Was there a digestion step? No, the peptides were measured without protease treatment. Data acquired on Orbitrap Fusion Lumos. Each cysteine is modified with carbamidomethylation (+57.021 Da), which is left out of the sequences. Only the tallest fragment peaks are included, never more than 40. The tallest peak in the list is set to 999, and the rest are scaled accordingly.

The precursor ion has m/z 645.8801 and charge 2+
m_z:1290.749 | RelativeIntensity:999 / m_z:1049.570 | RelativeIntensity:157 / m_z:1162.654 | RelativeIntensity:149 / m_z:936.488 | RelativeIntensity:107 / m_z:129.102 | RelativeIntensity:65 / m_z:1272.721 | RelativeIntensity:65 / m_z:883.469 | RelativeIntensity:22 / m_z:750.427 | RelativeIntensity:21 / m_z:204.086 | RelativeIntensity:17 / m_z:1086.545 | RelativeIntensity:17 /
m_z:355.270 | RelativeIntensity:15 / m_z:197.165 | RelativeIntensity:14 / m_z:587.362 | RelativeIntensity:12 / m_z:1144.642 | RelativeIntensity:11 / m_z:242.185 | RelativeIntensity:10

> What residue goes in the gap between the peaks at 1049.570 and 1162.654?
That is a gap of 113.084, so it matches leucine or isoleucine (L/I) (residue mass 113.084).

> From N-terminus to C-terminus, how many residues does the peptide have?
Residues: 11.

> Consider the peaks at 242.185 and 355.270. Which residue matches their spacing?
The observed gap, 113.085, agrees with the residue mass of leucine or isoleucine (L/I), 113.084.

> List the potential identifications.
KLIGEYGLRNK [almost certain]

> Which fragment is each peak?
y(1)-H2O+ 129.10 | b(2)+ 242.19 | b(3)+ 355.27 | y(5)+ 587.36 | y(6)+ 750.43 | y(8)+ 936.49 | y(9)+ 1049.57 | b(10)+ 1144.64 | y(10)+ 1162.65 | precursor+ 1290.75

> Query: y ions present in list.
y5, y6, y8, y9 and y10.

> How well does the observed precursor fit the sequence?
Theoretical m/z = 645.8801, thus error = +0.1 ppm.

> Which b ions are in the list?
b2, b3 and b10.

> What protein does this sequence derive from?
Small ribosomal subunit protein uS4 (RPS9, P46781), residues 30 to 40.